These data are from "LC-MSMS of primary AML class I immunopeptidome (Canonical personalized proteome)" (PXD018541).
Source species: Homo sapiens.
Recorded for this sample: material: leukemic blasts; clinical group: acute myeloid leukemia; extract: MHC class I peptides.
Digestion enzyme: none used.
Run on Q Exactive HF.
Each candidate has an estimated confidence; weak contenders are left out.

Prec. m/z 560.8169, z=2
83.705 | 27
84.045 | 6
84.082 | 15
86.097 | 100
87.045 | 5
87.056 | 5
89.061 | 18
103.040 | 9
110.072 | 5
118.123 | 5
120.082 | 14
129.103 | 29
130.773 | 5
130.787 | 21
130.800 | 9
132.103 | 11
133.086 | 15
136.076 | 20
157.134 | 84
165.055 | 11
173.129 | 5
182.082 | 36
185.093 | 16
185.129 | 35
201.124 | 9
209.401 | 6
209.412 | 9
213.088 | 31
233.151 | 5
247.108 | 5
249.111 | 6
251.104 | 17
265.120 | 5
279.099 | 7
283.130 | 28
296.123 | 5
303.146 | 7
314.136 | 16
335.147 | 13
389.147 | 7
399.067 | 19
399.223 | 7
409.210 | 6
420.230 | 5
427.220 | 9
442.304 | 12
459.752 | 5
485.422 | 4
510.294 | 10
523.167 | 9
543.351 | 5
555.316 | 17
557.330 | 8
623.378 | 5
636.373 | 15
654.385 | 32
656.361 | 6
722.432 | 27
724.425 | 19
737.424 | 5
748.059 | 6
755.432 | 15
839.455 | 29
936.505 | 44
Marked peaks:
84.082 immonium K-NH3
86.097 immonium L/I
136.076 immonium Y
157.134 a2
173.129 internal VT-CO
182.082 y1
185.093 internal PD-CO
185.129 b2
201.124 internal VT
213.088 internal PD
265.120 y2-H2O
283.130 y2
296.123 internal PDT-H2O
314.136 internal PDT
420.230 y7 2+
427.220 internal LPDT
442.304 internal TLKV
459.752 y8-H2O 2+
510.294 y4
555.316 internal PDTLK
623.378 y5
654.385 internal PDTLKV
724.425 y6
839.455 y7
936.505 y8
Match: ALPDTLKVTY (0.99)
Mods: none; Molecular formula: C52H85N11O16; Monoisotopic mass: 1119.6176 Da; Precursor mass error: +1.5 ppm; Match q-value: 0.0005; Protein: Integrin beta-2 (ITGB2, P05107); Position in protein: 373-382; Order not fixed by the main ion series: A1-L2, K7-V8